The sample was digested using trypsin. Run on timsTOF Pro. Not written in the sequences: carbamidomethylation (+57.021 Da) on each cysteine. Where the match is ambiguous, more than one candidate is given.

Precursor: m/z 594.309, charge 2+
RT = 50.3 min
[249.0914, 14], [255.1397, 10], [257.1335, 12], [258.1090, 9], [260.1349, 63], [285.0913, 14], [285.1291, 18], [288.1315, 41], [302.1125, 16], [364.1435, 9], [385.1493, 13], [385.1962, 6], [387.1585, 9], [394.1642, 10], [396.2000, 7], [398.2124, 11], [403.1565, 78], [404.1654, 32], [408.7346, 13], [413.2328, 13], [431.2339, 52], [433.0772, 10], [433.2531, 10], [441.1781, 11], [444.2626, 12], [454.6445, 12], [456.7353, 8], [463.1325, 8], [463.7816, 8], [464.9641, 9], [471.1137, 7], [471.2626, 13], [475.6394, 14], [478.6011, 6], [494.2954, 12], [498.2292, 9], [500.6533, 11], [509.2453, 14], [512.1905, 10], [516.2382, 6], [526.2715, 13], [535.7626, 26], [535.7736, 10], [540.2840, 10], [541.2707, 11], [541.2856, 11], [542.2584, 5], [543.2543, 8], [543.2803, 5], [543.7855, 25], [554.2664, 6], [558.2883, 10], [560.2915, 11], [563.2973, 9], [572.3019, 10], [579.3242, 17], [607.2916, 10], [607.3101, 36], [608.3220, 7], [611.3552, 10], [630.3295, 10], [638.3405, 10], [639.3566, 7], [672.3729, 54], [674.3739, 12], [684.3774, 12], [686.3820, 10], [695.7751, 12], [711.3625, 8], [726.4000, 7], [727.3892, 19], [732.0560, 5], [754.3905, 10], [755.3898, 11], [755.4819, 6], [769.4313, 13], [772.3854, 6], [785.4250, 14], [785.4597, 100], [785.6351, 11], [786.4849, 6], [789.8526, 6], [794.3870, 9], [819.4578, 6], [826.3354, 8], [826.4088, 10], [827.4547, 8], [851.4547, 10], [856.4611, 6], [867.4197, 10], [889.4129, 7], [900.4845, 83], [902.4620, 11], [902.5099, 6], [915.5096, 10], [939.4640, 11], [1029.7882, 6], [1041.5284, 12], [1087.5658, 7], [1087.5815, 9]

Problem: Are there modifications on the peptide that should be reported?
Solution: No modification to report.

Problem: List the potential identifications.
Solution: TWDLLQHFK
Match confidence: very strong

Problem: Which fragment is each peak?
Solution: 785.4597 is y6 | 900.4845 is y7 | 403.1565 is b3 | 260.1349 is a2 | 672.3729 is y5 | 431.2339 is y3 | 288.1315 is b2 | 543.7855 is y8^2 | 526.2715 is internal-LQHF | 385.1493 is b3-H2O | 541.2856 is y4-H2O | 498.2292 is b4-H2O | 516.2382 is b4